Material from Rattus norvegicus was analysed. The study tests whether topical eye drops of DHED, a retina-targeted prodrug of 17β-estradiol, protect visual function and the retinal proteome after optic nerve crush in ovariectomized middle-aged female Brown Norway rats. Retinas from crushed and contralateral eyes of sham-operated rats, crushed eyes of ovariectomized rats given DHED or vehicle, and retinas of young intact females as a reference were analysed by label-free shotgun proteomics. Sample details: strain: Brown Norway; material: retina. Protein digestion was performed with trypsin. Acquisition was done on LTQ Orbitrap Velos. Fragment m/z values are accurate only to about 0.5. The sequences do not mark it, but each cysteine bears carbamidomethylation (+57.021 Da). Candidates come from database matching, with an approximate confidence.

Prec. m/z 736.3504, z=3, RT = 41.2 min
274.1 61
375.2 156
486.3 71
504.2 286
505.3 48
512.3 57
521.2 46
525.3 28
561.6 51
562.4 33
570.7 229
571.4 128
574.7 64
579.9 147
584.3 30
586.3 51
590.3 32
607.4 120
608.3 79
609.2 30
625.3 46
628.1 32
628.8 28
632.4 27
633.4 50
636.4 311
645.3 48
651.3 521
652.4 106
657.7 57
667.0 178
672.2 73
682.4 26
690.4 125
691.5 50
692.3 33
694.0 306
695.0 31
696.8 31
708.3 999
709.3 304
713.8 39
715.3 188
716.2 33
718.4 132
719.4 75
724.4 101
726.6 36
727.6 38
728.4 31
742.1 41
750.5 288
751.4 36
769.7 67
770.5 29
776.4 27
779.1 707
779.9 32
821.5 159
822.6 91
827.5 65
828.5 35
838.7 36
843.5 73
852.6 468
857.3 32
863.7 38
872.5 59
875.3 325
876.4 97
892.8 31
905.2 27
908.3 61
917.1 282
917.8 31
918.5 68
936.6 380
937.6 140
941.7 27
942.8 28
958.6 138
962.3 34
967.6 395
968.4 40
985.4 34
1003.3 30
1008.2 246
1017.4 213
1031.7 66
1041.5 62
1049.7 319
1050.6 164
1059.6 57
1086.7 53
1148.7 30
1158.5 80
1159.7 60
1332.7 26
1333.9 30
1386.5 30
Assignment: HEFTAECPSVLDLGFETVR
Match probability: 99%
Molecular formula: C97H147N25O32S; Precursor error: -3.2 ppm; Matched intensity: 76%; Bond coverage: 13 of 18; Protein match: Beta-crystallin A4 (Cryba4, P56374); Species: Rattus norvegicus
Ions assigned: 274.1 y2, 375.2 y3, 504.2 y4, 505.3 y4 iso1, 525.3 y9^2, 570.7 b10-18^2, 579.9 b10^2, 586.3 b5, 633.4 y5-18, 636.4 b11^2, 651.3 y5, 652.4 y5 iso1, 667.0 y12^2, 690.4 y6-18, 691.5 y6-18 iso1, 694.0 b12^2, 708.3 y6, 709.3 y6 iso1, 715.3 b6, 716.2 b6 iso1, 750.5 b13^2, 779.1 b14^2, 821.5 y7, 822.6 y7 iso1, 852.6 b15^2, 857.3 b7-18, 875.3 b7, 876.4 b7 iso1, 917.1 b16^2, 936.6 y8, 937.6 y8 iso1, 958.6 b17-18^2, 967.6 b17^2, 1008.2 b18-18^2, 1017.4 b18^2, 1049.7 y9, 1050.6 y9 iso1, 1148.7 y10, 1158.5 b10, 1159.7 b10 iso1, 1332.7 y12, 1386.5 b12